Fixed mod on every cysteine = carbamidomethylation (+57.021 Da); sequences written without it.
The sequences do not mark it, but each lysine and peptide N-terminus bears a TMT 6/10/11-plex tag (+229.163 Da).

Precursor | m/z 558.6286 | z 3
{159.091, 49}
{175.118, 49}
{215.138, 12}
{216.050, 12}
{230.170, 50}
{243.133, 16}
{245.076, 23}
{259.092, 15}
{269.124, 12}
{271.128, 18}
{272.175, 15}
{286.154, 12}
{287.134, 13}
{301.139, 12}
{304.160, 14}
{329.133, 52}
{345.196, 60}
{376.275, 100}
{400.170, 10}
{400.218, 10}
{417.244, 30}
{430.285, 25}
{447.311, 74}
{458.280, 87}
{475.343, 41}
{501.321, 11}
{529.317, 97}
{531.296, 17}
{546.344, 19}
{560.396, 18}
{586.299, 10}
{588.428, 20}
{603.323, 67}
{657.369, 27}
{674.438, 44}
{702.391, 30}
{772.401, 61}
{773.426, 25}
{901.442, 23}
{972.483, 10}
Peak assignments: 175.118 = y1 +R | 304.160 = y2 +E | 417.244 = y3 +L | 603.323 = y4 +W | 702.391 = y5 +V | 773.426 = y6 +A | 345.196 = b1 +D | 458.280 = b2 +L | 529.317 = b3 +A | 657.369 = b4 +Q | 772.401 = b5 +D | 901.442 = b6 +E | 972.483 = b7 +A | 287.134 = y2-NH3 | 400.218 = y3-NH3 | 586.299 = y4-NH3 | 430.285 = a2 | 501.321 = a3 | 215.138 = internal LE-CO | 243.133 = internal LE | 245.076 = internal DE | 286.154 = internal VW | 159.091 = imm W | 230.170 = intact tag
ID: DLAQDEAVWLER - 0.99
Modifications: only the fixed ones | Precursor mass error: +1.0 ppm | Matched intensity: 63% | Cleavages seen: 11 of 11 | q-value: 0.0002 | From protein: DNA-3-methyladenine glycosylase (MPG, P29372) | Position in protein: 235-246 | Taxon: Homo sapiens | Residues the ladder does not order: none

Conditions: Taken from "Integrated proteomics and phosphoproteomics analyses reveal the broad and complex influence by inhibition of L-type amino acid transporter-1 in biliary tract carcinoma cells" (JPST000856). Biological source: Homo sapiens. Recorded for this sample: strain: KKU-100; material: biliary tract cancer cells; extract: whole proteome. Digest: trypsin. Instrument used: Q Exactive.